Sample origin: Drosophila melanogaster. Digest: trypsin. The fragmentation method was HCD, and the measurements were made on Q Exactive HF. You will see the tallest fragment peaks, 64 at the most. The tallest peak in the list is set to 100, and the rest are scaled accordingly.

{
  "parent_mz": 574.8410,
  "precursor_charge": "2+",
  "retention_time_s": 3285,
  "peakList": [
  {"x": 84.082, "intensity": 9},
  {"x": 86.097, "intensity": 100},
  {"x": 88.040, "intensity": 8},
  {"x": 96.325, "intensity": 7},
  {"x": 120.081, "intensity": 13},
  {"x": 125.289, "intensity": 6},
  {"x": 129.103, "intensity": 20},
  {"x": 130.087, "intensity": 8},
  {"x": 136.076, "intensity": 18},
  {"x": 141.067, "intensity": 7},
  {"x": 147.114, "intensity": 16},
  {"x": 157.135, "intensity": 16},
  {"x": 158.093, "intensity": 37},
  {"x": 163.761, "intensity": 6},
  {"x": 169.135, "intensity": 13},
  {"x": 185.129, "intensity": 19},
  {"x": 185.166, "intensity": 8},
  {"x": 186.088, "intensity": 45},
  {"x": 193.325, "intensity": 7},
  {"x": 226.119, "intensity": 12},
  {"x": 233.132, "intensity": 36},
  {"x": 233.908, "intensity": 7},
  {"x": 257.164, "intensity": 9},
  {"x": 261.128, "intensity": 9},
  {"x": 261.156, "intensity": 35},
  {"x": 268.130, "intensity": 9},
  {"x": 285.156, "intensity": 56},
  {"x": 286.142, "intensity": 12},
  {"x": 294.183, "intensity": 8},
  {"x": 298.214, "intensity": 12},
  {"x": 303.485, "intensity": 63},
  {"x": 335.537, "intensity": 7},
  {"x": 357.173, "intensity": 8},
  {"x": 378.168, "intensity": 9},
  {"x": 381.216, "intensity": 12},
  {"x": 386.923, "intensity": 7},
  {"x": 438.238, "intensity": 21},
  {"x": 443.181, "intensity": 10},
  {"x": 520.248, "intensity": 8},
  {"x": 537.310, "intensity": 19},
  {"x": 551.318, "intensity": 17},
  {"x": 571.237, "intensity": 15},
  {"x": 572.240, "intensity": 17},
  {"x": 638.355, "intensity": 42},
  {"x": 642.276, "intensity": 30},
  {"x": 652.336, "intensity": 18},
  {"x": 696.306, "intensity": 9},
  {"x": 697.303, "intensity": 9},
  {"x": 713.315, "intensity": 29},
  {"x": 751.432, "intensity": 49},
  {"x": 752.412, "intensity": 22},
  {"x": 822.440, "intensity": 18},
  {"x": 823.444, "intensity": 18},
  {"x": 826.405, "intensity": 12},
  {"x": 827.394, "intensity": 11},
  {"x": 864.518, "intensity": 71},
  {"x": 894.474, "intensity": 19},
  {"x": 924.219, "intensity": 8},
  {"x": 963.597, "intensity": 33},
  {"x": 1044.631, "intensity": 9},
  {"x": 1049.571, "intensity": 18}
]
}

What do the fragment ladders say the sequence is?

Charge 2+ and m/z 574.8410 put the neutral mass of the precursor at 1147.667 Da.

We read the y series from the C-terminus, starting from water plus a proton (19.018):
y1 147.114: +128.096 = K
y2 294.183: +147.069 = F
y3 381.216: +87.033 = S
y4 438.238: +57.022 = G
y5 551.318: +113.080 = L/I
y6 638.355: +87.037 = S
y7 751.432: +113.077 = L/I
y8 864.518: +113.086 = L/I
y9 963.597: +99.079 = V
MH+ exceeds the last y ion by 185.08, corresponding to a mass that would fit A + N, or G + Q

The b series is read from the N-terminus and starts from a proton (1.007):
b2 186.088: +185.081 = a mass that would fit A + N, or G + Q
b3 285.156: +99.068 = V

From these steps alone: {185.081}VLLSLGSFK. Read L as L or I.

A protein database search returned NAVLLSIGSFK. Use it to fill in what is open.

Gap 185.081 -> NA (185.080)
Its calculated mass is 1147.660 Da, and the precursor gives 1147.667.

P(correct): 0.90
Marked peaks: immonium L/I (86.097) | y_8 (864.518) | b_3 (285.156) | y_7 (751.432) | b_2 (186.088) | y_6 (638.355) | a_2 (158.093) | y_9 (963.597) | y_4 (438.238) | y_1-H2O (129.103) | y_5 (551.318) | y_1 (147.114) | immonium F (120.081) | y_3 (381.216) | immonium K-NH3 (84.082) | a_3 (257.164) | b_3-NH3 (268.130) | y_2 (294.183) | y_1-NH3 (130.087)